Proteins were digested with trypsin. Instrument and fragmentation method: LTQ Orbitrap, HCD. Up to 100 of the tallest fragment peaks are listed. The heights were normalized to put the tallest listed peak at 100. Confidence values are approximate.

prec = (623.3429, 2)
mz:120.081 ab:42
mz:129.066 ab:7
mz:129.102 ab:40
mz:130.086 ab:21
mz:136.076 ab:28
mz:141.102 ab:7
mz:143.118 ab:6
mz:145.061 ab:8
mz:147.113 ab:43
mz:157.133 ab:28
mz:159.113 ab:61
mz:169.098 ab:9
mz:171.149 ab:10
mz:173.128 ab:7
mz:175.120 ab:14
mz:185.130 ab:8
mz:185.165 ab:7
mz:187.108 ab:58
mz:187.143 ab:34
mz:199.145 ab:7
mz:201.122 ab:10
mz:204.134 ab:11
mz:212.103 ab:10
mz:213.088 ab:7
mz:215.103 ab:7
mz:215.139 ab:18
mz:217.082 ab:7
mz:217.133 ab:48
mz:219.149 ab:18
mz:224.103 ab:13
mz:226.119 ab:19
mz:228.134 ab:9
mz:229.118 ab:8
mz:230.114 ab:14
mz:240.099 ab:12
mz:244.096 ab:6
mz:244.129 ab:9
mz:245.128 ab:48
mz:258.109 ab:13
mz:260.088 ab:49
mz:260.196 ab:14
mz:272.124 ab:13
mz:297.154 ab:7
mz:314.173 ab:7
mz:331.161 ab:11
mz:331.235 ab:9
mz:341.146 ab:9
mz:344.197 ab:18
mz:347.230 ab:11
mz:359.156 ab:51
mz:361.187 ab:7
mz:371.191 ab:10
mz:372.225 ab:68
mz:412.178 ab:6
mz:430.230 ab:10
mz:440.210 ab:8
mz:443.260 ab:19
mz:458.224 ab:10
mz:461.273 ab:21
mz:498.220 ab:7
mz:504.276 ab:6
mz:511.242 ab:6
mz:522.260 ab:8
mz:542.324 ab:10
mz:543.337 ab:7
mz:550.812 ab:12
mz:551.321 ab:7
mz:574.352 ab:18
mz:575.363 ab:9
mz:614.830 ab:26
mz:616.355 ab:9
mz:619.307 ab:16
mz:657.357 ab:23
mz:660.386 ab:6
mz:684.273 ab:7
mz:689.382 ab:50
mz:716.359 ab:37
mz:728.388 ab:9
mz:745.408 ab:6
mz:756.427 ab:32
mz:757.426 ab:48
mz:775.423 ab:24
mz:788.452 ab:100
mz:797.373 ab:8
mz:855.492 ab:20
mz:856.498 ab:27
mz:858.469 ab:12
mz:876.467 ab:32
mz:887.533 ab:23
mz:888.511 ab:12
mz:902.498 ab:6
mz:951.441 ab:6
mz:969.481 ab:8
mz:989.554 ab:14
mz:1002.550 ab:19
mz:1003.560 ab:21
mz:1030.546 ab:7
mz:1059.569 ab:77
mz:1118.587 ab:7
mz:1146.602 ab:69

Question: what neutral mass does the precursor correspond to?
The expression (m/z − 1.00728) × 2 evaluates to 1244.671 Da.

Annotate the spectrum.
788.452 [y7], 1059.569 [y10], 1146.602 [y11], 159.113 [a2], 187.108 [b2], 359.156 [b4], 689.382 [y6], 260.088 [internal SGD], 147.113 [y1], 129.102 [y1-18], 614.830 [parent-17^2+], 461.273 [y4], 130.086 [y1-17], 1003.560 [y9 13C], 226.119 [b3-18], 1002.550 [y9], 443.260 [y4-18], 574.352 [y5], 260.196 [y2], 272.124 [internal GDV], 347.230 [y3], 331.161 [a4], 430.230 [a5], 371.191 [internal GDVV], 458.224 [b5], 244.129 [b3], 341.146 [b4-18], 169.098 [b2-18], 440.210 [b5-18], 314.173 [internal DVV]

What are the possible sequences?
  VSGDVVDLNSLK (prob. 0.99)

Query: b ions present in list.
b2, b3, b4 and b5.

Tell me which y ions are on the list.
y1, y2, y3, y4, y5, y6, y7, y9, y10 and y11.

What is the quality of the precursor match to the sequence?
The error is +8.0 ppm, given a calculated m/z of 623.3379.